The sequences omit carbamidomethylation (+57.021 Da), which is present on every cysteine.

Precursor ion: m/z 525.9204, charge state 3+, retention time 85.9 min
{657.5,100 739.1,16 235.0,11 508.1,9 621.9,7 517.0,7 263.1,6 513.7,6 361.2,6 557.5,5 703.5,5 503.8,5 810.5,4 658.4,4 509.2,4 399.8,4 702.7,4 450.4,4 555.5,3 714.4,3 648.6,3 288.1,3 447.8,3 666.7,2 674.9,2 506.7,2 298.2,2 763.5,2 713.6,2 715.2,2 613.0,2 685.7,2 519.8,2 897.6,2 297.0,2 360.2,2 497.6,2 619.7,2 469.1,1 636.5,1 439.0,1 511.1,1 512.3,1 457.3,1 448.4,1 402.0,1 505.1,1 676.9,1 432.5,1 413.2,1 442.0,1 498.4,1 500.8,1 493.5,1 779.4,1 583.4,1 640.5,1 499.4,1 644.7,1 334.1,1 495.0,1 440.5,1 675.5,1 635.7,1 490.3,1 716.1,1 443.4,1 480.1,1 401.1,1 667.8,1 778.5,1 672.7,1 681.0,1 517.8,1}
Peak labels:
a2: 235.0
b2: 263.1
y6^2: 399.8
y8^2: 506.7
y9^2: 557.5
y10^2: 621.9
y11^2: 657.5
y12^2: 739.1
Candidate: VYAETVDYHFFGK, very strong, 99%
Mods: none | Molecular formula: C76H102N16O21 | Protein: Glycerol kinase (glpK, P18157) | Protein positions: 222-234 | Protein's organism: Bacillus subtilis

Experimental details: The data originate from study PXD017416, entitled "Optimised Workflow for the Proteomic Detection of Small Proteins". The biological source of the sample is Bacillus subtilis subsp. subtilis str. 168. Sample conditions: strain: 168 trp+; material: cells; extract: trypsin digest; method: LTQ Orbitrap Elite, CID. Digestion of the proteins employed trypsin. How were the ions fragmented? By CID. Fragments were measured at unit resolution, so match them within 0.5 m/z.